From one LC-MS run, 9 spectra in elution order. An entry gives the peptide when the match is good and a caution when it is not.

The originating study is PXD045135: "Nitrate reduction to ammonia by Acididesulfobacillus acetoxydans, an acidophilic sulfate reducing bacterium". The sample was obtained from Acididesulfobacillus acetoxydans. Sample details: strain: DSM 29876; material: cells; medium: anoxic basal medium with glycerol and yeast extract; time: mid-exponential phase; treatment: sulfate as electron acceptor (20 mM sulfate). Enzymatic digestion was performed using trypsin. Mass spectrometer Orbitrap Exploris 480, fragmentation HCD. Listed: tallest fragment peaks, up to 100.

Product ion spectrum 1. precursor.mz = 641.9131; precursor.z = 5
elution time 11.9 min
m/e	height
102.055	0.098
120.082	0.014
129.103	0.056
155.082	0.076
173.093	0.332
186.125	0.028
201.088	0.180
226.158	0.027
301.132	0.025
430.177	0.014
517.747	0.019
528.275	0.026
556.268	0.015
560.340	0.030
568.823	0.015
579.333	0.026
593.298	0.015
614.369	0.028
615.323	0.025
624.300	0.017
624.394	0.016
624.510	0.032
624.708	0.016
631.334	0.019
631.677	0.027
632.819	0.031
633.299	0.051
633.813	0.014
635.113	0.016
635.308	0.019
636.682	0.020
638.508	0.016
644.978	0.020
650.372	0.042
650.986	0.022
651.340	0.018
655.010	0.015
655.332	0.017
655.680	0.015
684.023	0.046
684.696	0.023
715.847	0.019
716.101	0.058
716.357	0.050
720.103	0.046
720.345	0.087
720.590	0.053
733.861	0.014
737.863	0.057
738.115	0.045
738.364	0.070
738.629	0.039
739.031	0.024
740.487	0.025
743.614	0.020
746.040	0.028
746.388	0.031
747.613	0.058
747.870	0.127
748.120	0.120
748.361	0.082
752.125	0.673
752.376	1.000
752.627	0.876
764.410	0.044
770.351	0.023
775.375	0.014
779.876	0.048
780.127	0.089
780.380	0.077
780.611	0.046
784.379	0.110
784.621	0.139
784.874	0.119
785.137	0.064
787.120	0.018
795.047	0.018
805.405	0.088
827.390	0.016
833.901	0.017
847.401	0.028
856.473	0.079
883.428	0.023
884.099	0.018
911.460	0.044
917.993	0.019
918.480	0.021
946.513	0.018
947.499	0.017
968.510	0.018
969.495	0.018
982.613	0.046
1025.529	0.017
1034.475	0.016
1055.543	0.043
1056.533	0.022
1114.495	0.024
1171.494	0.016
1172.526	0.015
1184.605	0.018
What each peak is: 579.333: y4, 650.372: y5, 764.410: y6, 911.460: y7, 968.510: y8, 1055.543: y9, 528.275: y9++, 805.405: y14++, 917.993: y16++, 631.334: y17+++, 655.010: y18+++, 1025.529: y19++, 684.023: y19+++, 746.040: y21+++, 784.379: y22+++, 827.390: y23+++, 883.428: y25+++, 201.088: b2, 655.332: b7, 847.401: b18++, 129.103: y1-H2O, 746.388: y6-H2O, 747.870: y13-H2O++, 748.361: y13-NH3++, 173.093: a2, 638.508: prec-NH3^5, 102.055: imm. E, 120.082: imm. F
Suggested sequence: AEGSGRPAEDGESAGPKPAEKESGFNAFERK (near certain, 99%)
Theoretical neutral mass: 3204.5072 Da
Protein: PRC-barrel domain protein (DEACI_1394, A0A8S0XBC6)
Observed mass: 3204.529 Da
Residues the ladder does not order: A1-E2, G3-R6, G11-E12, P16-K17, A19-E22, F28-K31

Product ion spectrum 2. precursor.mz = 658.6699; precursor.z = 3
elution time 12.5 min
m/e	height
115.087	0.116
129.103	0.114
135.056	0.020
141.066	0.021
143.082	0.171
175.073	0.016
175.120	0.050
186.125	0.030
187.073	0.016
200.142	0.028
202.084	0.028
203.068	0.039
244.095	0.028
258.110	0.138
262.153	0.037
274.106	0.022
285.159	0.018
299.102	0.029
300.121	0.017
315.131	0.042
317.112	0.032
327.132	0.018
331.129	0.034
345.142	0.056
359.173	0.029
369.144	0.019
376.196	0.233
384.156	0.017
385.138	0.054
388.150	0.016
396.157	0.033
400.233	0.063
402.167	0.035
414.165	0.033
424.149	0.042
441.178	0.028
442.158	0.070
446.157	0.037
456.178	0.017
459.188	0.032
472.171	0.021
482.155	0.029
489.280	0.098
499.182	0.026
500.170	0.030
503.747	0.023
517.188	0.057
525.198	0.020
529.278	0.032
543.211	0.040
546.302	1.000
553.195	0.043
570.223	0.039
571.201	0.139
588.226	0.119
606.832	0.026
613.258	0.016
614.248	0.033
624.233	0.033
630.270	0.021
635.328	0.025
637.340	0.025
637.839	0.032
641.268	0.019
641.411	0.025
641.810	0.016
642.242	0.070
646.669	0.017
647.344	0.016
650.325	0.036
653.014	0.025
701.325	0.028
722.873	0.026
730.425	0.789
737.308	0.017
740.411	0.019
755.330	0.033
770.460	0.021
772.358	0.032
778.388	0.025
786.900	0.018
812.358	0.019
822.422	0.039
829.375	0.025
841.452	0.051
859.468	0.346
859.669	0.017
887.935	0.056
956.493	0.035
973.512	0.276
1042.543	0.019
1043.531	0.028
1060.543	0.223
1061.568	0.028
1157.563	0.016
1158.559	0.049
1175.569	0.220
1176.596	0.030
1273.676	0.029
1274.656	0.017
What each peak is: 175.120: y1, 400.233: y4, 641.411: y6, 770.460: y7, 1176.596: y10, 1273.676: y11, 637.340: y11++, 722.873: y13++, 786.900: y14++, 822.422: y15++, 887.935: y16++, 200.142: b2, 778.388: y14-NH3++, 637.839: y11++ isotope
Suggested sequence: AKMAQGNPNEYEKLPGAR (very likely, 90%)
Theoretical neutral mass: 1972.9789 Da
Protein: 4-hydroxy-tetrahydrodipicolinate reductase (dapB, A0A8S0Y3X2)
Observed mass: 1972.988 Da
Residues the ladder does not order: A1-K2, G6-N7, N9-Y11, K13-L14, P15-A17
Apparently also in the isolation window: AADSNEALGINSR (2+), giving 143.082: b2, 258.110: b3, 262.153: y2, 345.142: b4, 376.196: y3, 459.188: b5, 489.280: y4, 546.302: y5, 730.425: y7, 772.358: b8, 829.375: b9, 859.468: y8, 973.512: y9, 1060.543: y10

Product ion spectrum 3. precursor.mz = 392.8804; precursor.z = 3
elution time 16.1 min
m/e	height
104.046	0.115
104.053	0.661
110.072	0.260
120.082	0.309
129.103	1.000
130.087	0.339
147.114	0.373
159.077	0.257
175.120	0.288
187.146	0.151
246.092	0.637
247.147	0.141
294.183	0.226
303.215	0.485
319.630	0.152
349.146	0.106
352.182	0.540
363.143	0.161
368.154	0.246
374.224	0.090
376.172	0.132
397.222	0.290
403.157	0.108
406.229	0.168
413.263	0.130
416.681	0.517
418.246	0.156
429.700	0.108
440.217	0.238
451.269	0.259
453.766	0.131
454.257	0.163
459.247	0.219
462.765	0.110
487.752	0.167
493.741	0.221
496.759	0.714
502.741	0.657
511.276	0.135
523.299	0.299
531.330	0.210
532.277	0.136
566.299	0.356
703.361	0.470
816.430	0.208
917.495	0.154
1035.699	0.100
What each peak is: 175.120: y1, 451.269: y3, 566.299: y4, 703.361: y5, 352.182: y5++, 816.430: y6, 917.495: y7, 459.247: y7++, 523.299: y8++, 104.053: imm. M, 110.072: imm. H
Suggested sequence: MKTIHDYLR (near certain, 99%)
Theoretical neutral mass: 1175.6121 Da
Protein: Transcription-repair-coupling factor (mfd, A0A8S0XAI6)
Observed mass: 1175.619 Da
Residues the ladder does not order: Y7-L8

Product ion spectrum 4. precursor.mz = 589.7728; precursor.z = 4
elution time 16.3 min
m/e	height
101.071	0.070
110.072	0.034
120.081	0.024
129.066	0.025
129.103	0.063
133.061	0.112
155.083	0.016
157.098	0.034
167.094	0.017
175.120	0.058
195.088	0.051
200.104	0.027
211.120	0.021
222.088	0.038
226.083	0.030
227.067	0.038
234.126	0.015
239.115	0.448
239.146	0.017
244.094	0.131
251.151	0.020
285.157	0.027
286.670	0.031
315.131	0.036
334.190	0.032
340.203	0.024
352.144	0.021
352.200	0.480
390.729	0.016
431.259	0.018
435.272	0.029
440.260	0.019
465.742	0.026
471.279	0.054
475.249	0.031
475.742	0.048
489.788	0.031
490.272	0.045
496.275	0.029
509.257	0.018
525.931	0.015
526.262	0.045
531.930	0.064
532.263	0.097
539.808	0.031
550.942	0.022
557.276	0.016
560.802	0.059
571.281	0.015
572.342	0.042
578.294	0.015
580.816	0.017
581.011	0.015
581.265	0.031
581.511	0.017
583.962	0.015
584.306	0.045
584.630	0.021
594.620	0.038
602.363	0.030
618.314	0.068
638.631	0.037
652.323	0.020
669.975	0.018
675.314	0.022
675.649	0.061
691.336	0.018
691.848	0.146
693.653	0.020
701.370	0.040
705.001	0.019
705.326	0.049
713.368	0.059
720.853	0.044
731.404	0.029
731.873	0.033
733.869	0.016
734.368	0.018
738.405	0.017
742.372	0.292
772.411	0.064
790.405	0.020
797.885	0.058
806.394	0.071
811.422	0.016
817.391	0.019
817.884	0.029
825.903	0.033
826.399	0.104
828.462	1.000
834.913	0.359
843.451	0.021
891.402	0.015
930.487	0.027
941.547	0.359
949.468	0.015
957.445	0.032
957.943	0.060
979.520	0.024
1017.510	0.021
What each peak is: 175.120: y1, 435.272: y3, 572.342: y4, 286.670: y4++, 701.370: y5, 772.411: y6, 843.451: y7, 930.487: y8, 465.742: y8++, 1017.510: y9, 509.257: y9++, 652.323: y13++, 720.853: y14++, 957.445: y18++, 638.631: y18+++, 705.001: y20+++, 244.094: b2, 315.131: b3, 891.402: y17-NH3++, 226.083: b2-H2O, 227.067: b2-NH3, 101.071: imm. Q, 110.072: imm. H, 120.081: imm. F, 957.943: y18++ isotope
Suggested sequence: DQAQDQETHGGATSSAAEHFLR (very likely, 90%)
Theoretical neutral mass: 2355.0476 Da
Protein: YvlB/LiaX N-terminal domain-containing protein (DEACI_0703, A0A8S0WLK9)
Observed mass: 2355.062 Da
Residues the ladder does not order: D1-Q2, D5-T8, G10-T13, F20-L21
Apparently also in the isolation window: THLPEGVLTGR (2+), giving 239.115: b2, 352.200: b3, 578.294: b5, 602.363: y6, 731.404: y7, 828.462: y8, 941.547: y9

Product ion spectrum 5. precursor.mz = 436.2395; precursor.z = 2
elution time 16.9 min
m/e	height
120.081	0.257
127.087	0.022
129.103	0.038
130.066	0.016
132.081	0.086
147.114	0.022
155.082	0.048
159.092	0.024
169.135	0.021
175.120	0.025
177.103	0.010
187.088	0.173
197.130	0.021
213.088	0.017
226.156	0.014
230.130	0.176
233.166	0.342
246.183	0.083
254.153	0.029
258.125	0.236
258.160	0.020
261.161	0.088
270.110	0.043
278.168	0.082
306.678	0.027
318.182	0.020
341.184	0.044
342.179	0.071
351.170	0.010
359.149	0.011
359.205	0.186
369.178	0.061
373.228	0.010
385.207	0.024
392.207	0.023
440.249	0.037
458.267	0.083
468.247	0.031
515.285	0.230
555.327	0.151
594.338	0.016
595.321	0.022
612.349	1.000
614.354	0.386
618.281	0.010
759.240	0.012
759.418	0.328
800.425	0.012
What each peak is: 147.114: y1, 246.183: y2, 458.267: y4, 515.285: y5, 614.354: y6, 258.125: b2, 129.103: y1-H2O, 440.249: y4-H2O, 392.207: y7-NH3++, 230.130: a2, 254.153: VGP internal, 270.110: GPD internal, 369.178: VGPD internal, 159.092: imm. W
Suggested sequence: AWVGPDVK (near certain, 99%)
Theoretical neutral mass: 870.4600 Da
Protein: Deoxyribose-phosphate aldolase (deoC, A0A8S0Y0U5)
Observed mass: 870.464 Da
Residues the ladder does not order: A1-W2, P5-D6
Apparently also in the isolation window: IFGPVPSR (2+), giving 175.120: y1, 261.161: b2, 318.182: b3, 359.205: y3, 555.327: y5, 612.349: y6, 759.418: y7

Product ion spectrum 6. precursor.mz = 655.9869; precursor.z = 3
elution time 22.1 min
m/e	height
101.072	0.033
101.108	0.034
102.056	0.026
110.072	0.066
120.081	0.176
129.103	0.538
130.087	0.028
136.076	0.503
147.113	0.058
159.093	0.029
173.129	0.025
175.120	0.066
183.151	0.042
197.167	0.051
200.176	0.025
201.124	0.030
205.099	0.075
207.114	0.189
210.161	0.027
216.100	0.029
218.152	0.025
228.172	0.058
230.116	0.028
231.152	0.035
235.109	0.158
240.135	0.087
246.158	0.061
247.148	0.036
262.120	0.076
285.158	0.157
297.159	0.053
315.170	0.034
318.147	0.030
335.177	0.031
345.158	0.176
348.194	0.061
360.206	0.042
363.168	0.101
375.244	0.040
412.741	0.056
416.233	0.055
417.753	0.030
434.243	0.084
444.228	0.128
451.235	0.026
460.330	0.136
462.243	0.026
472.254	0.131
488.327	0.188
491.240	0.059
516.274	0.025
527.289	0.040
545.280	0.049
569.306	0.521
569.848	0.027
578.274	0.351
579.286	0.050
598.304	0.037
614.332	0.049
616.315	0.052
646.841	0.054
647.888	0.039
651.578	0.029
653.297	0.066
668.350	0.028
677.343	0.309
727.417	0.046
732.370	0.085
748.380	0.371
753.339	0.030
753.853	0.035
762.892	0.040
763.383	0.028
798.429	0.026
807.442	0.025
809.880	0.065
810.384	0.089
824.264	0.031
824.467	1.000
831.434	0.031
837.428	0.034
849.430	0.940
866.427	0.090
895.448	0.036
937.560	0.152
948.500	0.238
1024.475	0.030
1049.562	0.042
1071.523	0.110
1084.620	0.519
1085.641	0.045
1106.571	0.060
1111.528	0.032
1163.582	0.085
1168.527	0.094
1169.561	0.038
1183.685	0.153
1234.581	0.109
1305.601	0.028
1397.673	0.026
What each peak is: 175.120: y1, 246.158: y2, 472.254: y4, 569.306: y5, 285.158: y5++, 732.370: y6, 895.448: y7, 1024.475: y8, 1111.528: y9, 1168.527: y10, 1305.601: y11, 653.297: y11++, 753.339: y13++, 809.880: y14++, 866.427: y15++, 235.109: b2, 348.194: b3, 798.429: b7, 1071.523: b10, 1234.581: b11, 837.428: b8-H2O, 207.114: a2, 451.235: LAEH internal, 102.056: imm. E, 110.072: imm. H, 136.076: imm. Y, 810.384: y14++ isotope
Suggested sequence: AYILAEHGSEYYPPEAR (near certain, 99%)
Theoretical neutral mass: 1964.9268 Da
Protein: DNA topoisomerase 1 (topA, A0A8S0X0G0)
Observed mass: 1964.939 Da
Residues the ladder does not order: A1-Y2, A5-E6, P14-E15
Apparently also in the isolation window: FGGTVTAVSMGGAR (2+), giving 205.099: b2, 262.120: b3, 363.168: b4, 491.240: y5, 578.274: y6, 677.343: y7, 748.380: y8, 849.430: y9, 948.500: y10, 1106.571: y12, 1163.582: y13

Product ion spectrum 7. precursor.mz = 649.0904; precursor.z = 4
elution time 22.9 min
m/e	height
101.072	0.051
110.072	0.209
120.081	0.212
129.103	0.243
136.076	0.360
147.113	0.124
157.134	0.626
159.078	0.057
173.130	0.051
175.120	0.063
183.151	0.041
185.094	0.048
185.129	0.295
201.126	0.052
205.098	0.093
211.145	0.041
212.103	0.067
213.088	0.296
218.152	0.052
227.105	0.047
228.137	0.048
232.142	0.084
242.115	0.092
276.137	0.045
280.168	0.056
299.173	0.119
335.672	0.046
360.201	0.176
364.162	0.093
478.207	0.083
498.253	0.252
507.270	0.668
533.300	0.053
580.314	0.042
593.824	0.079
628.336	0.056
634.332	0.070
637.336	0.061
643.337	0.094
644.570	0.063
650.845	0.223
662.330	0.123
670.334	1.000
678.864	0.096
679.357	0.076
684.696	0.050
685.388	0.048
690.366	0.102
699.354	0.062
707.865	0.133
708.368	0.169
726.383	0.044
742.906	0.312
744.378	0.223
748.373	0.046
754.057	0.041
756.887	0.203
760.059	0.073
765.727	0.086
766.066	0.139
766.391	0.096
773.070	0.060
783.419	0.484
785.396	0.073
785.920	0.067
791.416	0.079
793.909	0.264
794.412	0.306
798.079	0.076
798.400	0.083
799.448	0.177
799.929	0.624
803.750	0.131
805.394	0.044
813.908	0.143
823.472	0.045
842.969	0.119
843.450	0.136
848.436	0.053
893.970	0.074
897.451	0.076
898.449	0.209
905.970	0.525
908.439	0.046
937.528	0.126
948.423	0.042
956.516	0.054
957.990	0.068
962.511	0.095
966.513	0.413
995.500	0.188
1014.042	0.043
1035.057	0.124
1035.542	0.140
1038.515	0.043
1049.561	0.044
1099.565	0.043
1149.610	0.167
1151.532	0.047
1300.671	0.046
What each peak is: 175.120: y1, 232.142: y2, 360.201: y3, 507.270: y4, 670.334: y5, 335.672: y5++, 783.419: y6, 898.449: y7, 995.500: y8, 498.253: y8++, 966.513: y17++, 690.366: y18+++, 1099.565: y19++, 765.727: y20+++, 803.750: y21+++, 185.129: b2, 299.173: b3, 662.330: b6, 742.906: b14++, 799.929: b15++, 905.970: b17++, 962.511: b18++, 766.391: y6-NH3, 791.416: b15-NH3++, 897.451: b17-NH3++, 157.134: a2, 634.332: a6, 159.078: GT internal, 185.094: PD-CO internal, 212.103: NP internal, 213.088: PD internal, 227.105: PE internal, 228.137: LN internal, 276.137: FQ internal, 364.162: PEH internal, 478.207: NPEH internal, 101.072: imm. Q, 110.072: imm. H, 120.081: imm. F, 136.076: imm. Y, 766.066: y20+++ isotope
Suggested sequence: ALNPEHPVLRGTAQNPDIYFQGR (near certain, 99%)
Theoretical neutral mass: 2592.3197 Da
Protein: Pyruvate:ferredoxin oxidoreductase (DEACI_1060, A0A8S0XVN2)
Observed mass: 2592.332 Da
Residues the ladder does not order: A1-L2, P7-Q14

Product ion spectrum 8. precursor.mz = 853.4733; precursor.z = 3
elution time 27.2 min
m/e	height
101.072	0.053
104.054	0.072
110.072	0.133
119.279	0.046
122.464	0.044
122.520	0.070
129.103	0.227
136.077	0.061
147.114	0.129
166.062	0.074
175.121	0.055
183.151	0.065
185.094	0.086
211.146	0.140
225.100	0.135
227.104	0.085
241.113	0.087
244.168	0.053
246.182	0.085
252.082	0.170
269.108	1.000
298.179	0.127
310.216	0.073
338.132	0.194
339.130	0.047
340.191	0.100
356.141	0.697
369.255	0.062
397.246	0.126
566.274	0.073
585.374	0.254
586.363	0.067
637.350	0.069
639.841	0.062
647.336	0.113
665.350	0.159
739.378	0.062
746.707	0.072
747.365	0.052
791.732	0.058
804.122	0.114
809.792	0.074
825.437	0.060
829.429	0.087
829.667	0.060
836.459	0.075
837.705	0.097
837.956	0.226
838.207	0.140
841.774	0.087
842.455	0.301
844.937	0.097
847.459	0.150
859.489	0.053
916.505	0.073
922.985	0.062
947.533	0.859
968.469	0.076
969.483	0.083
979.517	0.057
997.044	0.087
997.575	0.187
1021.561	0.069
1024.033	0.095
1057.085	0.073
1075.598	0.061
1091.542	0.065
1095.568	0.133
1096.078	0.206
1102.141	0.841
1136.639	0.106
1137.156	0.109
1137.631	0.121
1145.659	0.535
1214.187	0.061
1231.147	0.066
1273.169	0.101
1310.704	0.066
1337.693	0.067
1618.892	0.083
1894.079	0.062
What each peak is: 147.114: y1, 246.182: y2, 585.374: y5, 842.455: y15++, 1894.079: y17, 947.533: y17++, 997.044: y18++, 1102.141: y20++, 1145.659: y21++, 1214.187: y22++, 809.792: y22+++, 269.108: b2, 356.141: b3, 227.104: b4++, 566.274: b5, 665.350: b6, 837.956: b15++, 922.985: b17++, 129.103: y1-H2O, 1136.639: y21-H2O++, 1137.156: y21-NH3++, 338.132: b3-H2O, 647.336: b6-H2O, 829.429: b15-NH3++, 1091.542: b20-H2O++, 241.113: a2, 637.350: a6, 847.459: prec-H2O+++, 183.151: PL-CO internal, 185.094: SP internal, 211.146: PL internal, 225.100: HS internal, 298.179: SPL internal, 310.216: PLV internal, 340.191: IEP internal, 397.246: SPLV internal, 101.072: imm. Q, 104.054: imm. M, 110.072: imm. H, 136.077: imm. Y
Suggested sequence: MHSPLVPIPPRASQYGIEPELVK (very likely, 90%)
Theoretical neutral mass: 2557.3727 Da
Protein: Uncharacterized protein (DEACI_1577, A0A8S0WN10)
Observed mass: 2557.398 Da
Residues the ladder does not order: P7-I8, P9-Y15, G16-I17, P19-L21

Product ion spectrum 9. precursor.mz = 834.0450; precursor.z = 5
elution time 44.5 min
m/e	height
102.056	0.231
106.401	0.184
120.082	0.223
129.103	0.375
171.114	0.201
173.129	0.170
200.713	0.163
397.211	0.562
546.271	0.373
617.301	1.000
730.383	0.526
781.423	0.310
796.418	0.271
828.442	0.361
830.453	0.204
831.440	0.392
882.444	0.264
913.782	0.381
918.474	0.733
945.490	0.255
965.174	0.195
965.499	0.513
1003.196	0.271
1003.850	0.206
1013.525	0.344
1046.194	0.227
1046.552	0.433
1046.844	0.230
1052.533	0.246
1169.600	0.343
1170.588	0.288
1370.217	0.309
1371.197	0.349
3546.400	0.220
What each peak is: 546.271: y4, 617.301: y5, 730.383: y6, 831.440: y7, 918.474: y8, 171.114: b2, 1169.600: b11, 1370.217: b26++, 965.174: b28+++, 1013.525: y19-H2O++, 830.453: prec-H2O^5, 397.211: PGLE internal, 102.056: imm. E, 120.082: imm. F
Suggested sequence: AVVLATTHFNDPKTLADISKDLGEAMPGLEISTIAENQR (toss-up, 60%)
Observed mass: 4165.189 Da